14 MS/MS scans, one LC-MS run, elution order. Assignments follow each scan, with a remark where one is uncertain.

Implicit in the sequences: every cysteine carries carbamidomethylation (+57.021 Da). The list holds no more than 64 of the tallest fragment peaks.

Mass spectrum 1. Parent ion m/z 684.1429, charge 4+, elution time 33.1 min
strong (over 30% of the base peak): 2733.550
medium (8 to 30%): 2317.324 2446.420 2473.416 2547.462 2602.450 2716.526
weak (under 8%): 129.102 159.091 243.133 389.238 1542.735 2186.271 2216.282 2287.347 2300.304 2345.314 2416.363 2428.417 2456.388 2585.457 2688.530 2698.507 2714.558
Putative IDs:
* WTKTLPRKIEELKRSQNVHKEL (confidence 60%)
Ion assignments: 159.091 (imm W) | 243.133 (y2-H2O) | 389.238 (y3) | 2300.304 (y19-H2O) | 2317.324 (a19) | 2345.314 (b19) | 2428.417 (y20-H2O) | 2446.420 (y20) | 2456.388 (b20-NH3) | 2473.416 (b20) | 2547.462 (y21) | 2602.450 (b21) | 2733.550 (precursor)

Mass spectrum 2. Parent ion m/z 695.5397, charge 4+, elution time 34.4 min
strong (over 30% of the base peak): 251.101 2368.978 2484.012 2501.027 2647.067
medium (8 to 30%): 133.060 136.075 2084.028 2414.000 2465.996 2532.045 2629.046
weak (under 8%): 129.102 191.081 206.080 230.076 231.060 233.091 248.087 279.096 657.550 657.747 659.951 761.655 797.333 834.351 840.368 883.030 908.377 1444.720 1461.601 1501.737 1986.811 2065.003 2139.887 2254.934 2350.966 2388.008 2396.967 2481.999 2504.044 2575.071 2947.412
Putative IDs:
* RDYSGSQGGYDRYSGGNYRDNYDN (confidence 90%)
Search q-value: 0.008
Ion assignments: 133.060 (y1) | 136.075 (imm Y) | 230.076 (y2-H2O) | 231.060 (y2-NH3) | 233.091 (YS-H2O internal) | 248.087 (y2) | 251.101 (YS internal) | 279.096 (DY internal) | 797.333 (y13++) | 883.030 (b23+++) | 908.377 (b9) | 2139.887 (b19) | 2254.934 (b20) | 2350.966 (b21-H2O) | 2368.978 (b21) | 2504.044 (a22) | 2532.045 (b22) | 2629.046 (b23-H2O) | 2647.067 (b23)

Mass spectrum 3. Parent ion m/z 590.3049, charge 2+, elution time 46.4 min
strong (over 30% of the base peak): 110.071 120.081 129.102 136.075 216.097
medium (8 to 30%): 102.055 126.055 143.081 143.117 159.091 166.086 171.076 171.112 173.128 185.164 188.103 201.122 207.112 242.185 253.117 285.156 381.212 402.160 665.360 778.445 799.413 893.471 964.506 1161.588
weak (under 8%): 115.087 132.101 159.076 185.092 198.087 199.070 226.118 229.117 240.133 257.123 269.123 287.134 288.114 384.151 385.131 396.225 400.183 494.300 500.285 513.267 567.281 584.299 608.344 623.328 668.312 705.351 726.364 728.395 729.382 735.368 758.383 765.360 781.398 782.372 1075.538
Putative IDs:
* NTADLGNLKSF (confidence 99%)
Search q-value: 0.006
Ion assignments: 120.081 (imm F) | 143.117 (LG-CO internal) | 166.086 (y1) | 171.112 (LG internal) | 188.103 (a2) | 198.087 (b2-H2O) | 199.070 (b2-NH3) | 201.122 (DL-CO internal) | 216.097 (b2) | 229.117 (DL internal) | 242.185 (LK internal) | 253.117 (y2) | 269.123 (b3-H2O) | 285.156 (LGN internal) | 287.134 (b3) | 381.212 (y3) | 384.151 (b4-H2O) | 385.131 (b4-NH3) | 400.183 (DLGN internal) | 402.160 (b4) | 494.300 (y4) | 608.344 (y5) | 665.360 (y6) | 778.445 (y7) | 782.372 (b8-NH3) | 893.471 (y8) | 964.506 (y9)

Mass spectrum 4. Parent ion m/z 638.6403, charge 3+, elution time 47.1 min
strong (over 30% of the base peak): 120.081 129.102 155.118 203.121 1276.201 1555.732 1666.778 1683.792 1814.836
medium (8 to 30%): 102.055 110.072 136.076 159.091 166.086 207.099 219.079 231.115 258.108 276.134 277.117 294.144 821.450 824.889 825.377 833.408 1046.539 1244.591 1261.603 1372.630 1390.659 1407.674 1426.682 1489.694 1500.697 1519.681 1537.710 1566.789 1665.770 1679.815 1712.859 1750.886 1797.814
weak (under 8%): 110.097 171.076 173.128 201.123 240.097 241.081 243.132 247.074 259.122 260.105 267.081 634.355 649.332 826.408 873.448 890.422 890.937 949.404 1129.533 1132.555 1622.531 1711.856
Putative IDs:
* VMQEEFSRDGKALEQF (confidence 90%)
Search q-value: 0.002
Ion assignments: 102.055 (imm E) | 120.081 (imm F) | 166.086 (y1) | 203.121 (a2) | 231.115 (b2) | 240.097 (QE-H2O internal) | 243.132 (LE internal) | 258.108 (QE internal) | 260.105 (MQ internal) | 276.134 (y2-H2O) | 277.117 (y2-NH3) | 294.144 (y2) | 649.332 (y11++) | 890.422 (y8-NH3) | 1426.682 (y12) | 1555.732 (y13) | 1665.770 (y14-H2O) | 1666.778 (y14-NH3) | 1683.792 (y14) | 1797.814 (y15-NH3) | 1814.836 (y15)

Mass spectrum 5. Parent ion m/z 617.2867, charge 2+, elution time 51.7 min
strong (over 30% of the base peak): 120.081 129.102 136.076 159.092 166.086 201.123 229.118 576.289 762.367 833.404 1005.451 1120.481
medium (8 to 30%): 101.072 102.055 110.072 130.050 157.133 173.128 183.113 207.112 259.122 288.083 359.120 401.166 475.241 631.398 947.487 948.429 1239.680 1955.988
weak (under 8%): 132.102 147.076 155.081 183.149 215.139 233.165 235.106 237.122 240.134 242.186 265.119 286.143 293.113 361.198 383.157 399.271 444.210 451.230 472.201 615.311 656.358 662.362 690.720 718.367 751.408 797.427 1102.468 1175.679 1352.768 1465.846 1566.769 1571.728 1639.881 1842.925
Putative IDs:
* LDGDAWTNRW (confidence 99%)
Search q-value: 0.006
Ion assignments: 159.092 (imm W) | 201.123 (a2) | 229.118 (b2) | 286.143 (b3) | 288.083 (DGD internal) | 359.120 (DGDA internal) | 361.198 (y2) | 383.157 (b4-H2O) | 401.166 (b4) | 444.210 (a5) | 472.201 (b5) | 475.241 (y3) | 576.289 (y4) | 762.367 (y5) | 833.404 (y6) | 948.429 (y7) | 1005.451 (y8) | 1102.468 (y9-H2O) | 1120.481 (y9)

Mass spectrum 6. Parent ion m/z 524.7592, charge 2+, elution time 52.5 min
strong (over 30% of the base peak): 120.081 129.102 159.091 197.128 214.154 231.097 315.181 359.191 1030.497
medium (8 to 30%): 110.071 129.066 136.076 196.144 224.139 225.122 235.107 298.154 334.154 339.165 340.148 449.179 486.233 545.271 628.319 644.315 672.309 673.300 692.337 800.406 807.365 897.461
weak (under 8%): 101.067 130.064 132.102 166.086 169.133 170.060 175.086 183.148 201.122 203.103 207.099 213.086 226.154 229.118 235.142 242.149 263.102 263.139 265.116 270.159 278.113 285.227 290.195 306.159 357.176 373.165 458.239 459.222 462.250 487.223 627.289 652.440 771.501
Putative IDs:
* QIDFWKPD (confidence 98%)
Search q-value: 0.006
Ion assignments: 120.081 (imm F) | 159.091 (imm W) | 201.122 (ID-CO internal) | 213.086 (y2-H2O) | 214.154 (a2) | 224.139 (b2-H2O) | 225.122 (b2-NH3) | 226.154 (KP internal) | 229.118 (ID internal) | 231.097 (y2) | 235.107 (DF-CO internal) | 242.149 (b2) | 263.102 (DF internal) | 306.159 (FW-CO internal) | 315.181 (WK internal) | 334.154 (FW internal) | 339.165 (b3-H2O) | 340.148 (b3-NH3) | 357.176 (b3) | 359.191 (y3) | 449.179 (DFW internal) | 458.239 (b7++) | 462.250 (FWK internal) | 486.233 (b4-H2O) | 545.271 (y4) | 672.309 (b5-H2O) | 673.300 (b5-NH3) | 692.337 (y5) | 800.406 (b6-H2O) | 807.365 (y6) | 897.461 (b7-H2O)

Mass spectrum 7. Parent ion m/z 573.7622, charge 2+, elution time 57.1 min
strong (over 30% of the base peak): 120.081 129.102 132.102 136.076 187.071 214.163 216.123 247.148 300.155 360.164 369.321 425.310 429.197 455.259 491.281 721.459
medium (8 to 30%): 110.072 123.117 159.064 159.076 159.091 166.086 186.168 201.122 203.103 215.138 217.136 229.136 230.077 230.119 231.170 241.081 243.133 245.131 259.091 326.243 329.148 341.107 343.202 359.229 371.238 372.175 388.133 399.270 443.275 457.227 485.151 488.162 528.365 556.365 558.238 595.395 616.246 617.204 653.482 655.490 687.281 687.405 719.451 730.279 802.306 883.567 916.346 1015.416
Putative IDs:
* DALEEEDNVL (confidence 99%)
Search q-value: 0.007
Ion assignments: 132.102 (y1) | 159.076 (a2) | 187.071 (b2) | 231.170 (y2) | 300.155 (b3) | 372.175 (LEE internal) | 388.133 (EEE internal) | 429.197 (b4) | 488.162 (EEDN internal) | 558.238 (b5) | 687.281 (b6) | 802.306 (b7) | 916.346 (b8) | 1015.416 (b9)

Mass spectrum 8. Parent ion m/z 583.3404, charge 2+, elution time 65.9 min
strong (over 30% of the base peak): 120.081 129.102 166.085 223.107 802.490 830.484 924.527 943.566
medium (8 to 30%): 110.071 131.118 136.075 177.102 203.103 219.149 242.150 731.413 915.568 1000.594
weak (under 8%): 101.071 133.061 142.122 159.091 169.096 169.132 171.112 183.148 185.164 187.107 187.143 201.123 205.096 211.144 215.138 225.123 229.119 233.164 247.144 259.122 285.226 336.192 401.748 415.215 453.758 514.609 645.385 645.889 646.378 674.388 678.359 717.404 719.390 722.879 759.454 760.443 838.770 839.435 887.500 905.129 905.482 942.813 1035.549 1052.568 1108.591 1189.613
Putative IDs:
* IQYRLGVLGF (confidence 95%)
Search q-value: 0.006
Ion assignments: 101.071 (imm Q) | 120.081 (imm F) | 136.075 (imm Y) | 166.085 (y1) | 171.112 (LG internal) | 205.096 (y2-H2O) | 223.107 (y2) | 225.123 (b2-NH3) | 242.150 (b2) | 336.192 (y3) | 674.388 (b5) | 731.413 (b6) | 802.490 (a7) | 830.484 (b7) | 915.568 (a8) | 924.527 (y8) | 943.566 (b8) | 1000.594 (b9) | 1035.549 (y9-NH3)

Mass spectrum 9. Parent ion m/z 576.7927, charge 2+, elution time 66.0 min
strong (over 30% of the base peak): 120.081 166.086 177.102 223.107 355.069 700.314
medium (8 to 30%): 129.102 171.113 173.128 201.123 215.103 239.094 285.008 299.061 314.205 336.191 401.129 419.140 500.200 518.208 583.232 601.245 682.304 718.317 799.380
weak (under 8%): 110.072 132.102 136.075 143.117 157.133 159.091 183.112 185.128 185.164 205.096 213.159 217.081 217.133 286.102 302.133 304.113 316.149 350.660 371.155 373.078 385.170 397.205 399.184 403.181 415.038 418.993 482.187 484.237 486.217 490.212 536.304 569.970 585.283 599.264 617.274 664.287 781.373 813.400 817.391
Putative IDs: none found

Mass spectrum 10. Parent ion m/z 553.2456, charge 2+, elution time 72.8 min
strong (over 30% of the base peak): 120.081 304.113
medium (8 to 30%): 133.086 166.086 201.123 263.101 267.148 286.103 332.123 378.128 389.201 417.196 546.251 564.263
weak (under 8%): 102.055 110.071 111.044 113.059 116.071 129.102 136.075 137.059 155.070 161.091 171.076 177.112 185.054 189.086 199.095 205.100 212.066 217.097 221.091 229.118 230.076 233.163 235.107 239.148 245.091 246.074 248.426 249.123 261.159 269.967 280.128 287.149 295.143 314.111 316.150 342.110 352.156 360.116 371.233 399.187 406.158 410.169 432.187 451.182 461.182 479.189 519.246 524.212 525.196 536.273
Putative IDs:
* TSDIFFDNF (confidence 95%)
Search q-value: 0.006
Ion assignments: 120.081 (imm F) | 161.091 (a2) | 166.086 (y1) | 171.076 (b2-H2O) | 189.086 (b2) | 201.123 (DI-CO internal) | 229.118 (DI internal) | 230.076 (DN internal) | 233.163 (IF-CO internal) | 261.159 (IF internal) | 263.101 (y2-NH3) | 267.148 (FF-CO internal) | 280.128 (y2) | 286.103 (b3-H2O) | 295.143 (FF internal) | 304.113 (b3) | 316.150 (SDI internal) | 378.128 (y3-NH3) | 389.201 (a4) | 399.187 (b4-H2O) | 410.169 (FFD internal) | 417.196 (b4) | 524.212 (y4-H2O) | 525.196 (y4-NH3) | 536.273 (a5) | 546.251 (b5-H2O) | 564.263 (b5)

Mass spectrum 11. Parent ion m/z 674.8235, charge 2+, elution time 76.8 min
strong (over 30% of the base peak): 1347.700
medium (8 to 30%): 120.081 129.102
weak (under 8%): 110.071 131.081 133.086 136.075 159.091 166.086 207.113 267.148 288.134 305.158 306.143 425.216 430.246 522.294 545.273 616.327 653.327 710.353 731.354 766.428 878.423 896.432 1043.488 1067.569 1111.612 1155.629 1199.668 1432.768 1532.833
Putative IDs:
* ASFFWGMKLDF (confidence 99%)
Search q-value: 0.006
Ion assignments: 120.081 (imm F) | 131.081 (a2) | 159.091 (imm W) | 166.086 (y1) | 288.134 (b3-H2O) | 306.143 (b3) | 430.246 (GMKL internal) | 522.294 (y4) | 653.327 (y5) | 710.353 (y6) | 878.423 (y7-H2O) | 896.432 (y7) | 1043.488 (y8)

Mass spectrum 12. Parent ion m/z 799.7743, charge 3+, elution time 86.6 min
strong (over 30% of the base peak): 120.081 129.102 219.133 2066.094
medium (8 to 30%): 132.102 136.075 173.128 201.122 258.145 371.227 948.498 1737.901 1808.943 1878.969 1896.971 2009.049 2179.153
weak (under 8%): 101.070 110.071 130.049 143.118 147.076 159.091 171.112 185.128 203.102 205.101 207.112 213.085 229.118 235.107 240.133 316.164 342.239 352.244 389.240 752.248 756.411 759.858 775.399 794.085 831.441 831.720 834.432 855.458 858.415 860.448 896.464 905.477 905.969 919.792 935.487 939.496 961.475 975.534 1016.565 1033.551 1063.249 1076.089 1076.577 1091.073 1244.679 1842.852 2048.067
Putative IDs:
* FSVSDKTGLVEFARSLASLGLSL (confidence 90%)
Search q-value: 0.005
Ion assignments: 120.081 (imm F) | 132.102 (y1) | 143.118 (GL-CO internal) | 171.112 (GL internal) | 185.128 (LA internal) | 201.122 (y2-H2O) | 207.112 (a2) | 219.133 (y2) | 229.118 (VE internal) | 235.107 (b2) | 240.133 (SLG-H2O internal) | 258.145 (SLG internal) | 316.164 (b3-H2O) | 371.227 (y4-H2O) | 389.240 (y4) | 794.085 (precursor-NH3+++) | 860.448 (b16-H2O++) | 896.464 (b17-NH3++) | 935.487 (b9) | 939.496 (b18-H2O++) | 948.498 (b18++) | 1033.551 (b20++) | 1737.901 (b16) | 1808.943 (b17) | 1878.969 (b18-NH3) | 2009.049 (b19) | 2048.067 (b20-H2O) | 2066.094 (b20) | 2179.153 (b21)

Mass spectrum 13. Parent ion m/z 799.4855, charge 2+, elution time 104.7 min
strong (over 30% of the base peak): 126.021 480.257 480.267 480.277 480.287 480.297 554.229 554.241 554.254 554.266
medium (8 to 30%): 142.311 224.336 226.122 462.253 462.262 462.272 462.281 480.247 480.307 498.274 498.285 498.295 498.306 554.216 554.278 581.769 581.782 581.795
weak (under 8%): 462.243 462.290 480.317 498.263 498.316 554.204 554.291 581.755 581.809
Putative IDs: unidentified

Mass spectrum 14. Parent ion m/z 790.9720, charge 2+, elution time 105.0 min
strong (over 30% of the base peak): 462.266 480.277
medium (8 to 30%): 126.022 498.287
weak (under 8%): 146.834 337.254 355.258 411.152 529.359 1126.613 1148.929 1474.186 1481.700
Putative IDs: no peptide assigned

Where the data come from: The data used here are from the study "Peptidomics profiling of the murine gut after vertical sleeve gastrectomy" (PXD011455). The origin of the sample is Mus musculus. The study asks whether raised plasma GLP-1 and PYY after bariatric surgery come from changes in gut hormone production. Peptides were profiled in stomach, intestinal regions and pancreas of mice after vertical sleeve gastrectomy or sham surgery. Conditions of this sample: extract: 80% acetonitrile supernatant, HLB solid phase extraction, reduced and alkylated peptides. Measurement was carried out with no protease digestion. Instrument: Q Exactive.